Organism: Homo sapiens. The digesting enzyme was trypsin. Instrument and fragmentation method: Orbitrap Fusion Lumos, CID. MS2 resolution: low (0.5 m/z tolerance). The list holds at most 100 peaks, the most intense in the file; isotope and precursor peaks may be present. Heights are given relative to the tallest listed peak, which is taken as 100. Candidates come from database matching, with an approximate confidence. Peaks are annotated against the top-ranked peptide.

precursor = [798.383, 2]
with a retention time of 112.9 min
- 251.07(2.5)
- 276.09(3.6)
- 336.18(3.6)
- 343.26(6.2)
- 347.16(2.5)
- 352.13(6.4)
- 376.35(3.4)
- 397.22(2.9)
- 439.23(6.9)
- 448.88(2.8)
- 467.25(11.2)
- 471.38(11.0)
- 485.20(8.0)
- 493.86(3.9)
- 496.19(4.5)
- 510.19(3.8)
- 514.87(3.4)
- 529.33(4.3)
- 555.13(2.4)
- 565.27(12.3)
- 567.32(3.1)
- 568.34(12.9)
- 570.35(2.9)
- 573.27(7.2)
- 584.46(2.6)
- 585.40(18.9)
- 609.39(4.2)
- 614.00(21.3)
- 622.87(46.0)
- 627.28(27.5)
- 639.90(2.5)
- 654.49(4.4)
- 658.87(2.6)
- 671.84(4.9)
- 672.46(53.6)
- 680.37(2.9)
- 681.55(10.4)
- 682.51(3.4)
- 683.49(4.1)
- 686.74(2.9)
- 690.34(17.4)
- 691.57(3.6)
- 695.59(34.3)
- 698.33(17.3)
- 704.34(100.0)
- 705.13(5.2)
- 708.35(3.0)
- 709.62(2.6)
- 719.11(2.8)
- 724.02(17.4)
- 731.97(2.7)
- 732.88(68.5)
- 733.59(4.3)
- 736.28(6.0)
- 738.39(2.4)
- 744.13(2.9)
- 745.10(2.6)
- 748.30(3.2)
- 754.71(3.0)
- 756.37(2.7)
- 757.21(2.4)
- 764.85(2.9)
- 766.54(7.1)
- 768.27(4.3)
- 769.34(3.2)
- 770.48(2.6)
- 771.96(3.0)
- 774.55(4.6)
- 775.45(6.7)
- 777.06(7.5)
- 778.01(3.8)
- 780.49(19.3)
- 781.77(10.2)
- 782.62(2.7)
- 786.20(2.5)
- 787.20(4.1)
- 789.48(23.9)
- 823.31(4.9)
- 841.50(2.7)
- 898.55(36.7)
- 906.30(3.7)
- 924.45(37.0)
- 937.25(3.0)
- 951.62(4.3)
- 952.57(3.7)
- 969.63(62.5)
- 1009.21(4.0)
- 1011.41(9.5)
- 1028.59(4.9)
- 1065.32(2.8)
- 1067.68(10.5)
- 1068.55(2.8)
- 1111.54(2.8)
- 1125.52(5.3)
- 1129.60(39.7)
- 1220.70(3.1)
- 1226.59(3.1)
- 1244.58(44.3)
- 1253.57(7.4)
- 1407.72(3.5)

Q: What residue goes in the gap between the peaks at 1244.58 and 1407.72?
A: It works out to 163.14, which fits tyrosine (Y) (residue mass 163.06).

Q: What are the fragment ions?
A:
m/z 343.26: b1
m/z 467.25: y4
m/z 471.38: b2
m/z 567.32: b3-H2O
m/z 568.34: b3-NH3
m/z 585.40: b3
m/z 627.28: y5
m/z 654.49: b4-H2O
m/z 672.46: b4
m/z 680.37: y6-H2O
m/z 698.33: y6
m/z 789.48: precursor-H2O²⁺
m/z 898.55: b6
m/z 924.45: y8
m/z 951.62: b7-H2O
m/z 969.63: b7
m/z 1011.41: y9
m/z 1111.54: b8-H2O
m/z 1125.52: y10
m/z 1129.60: b8
m/z 1226.59: b9-H2O
m/z 1244.58: b9
m/z 1253.57: y11
m/z 1407.72: b10

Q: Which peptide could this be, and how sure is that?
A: [TMT6plex]-LQNSPEAC[Carbamidomethyl]DYGL
ID confidence: almost certain

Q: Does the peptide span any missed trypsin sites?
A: It has none.

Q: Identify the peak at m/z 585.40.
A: The m/z 585.40 peak is b3, meaning the first 3 residues (LQN), charge 1+.

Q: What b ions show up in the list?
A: b1, b2, b3, b4, b6, b7, b8, b9 and b10.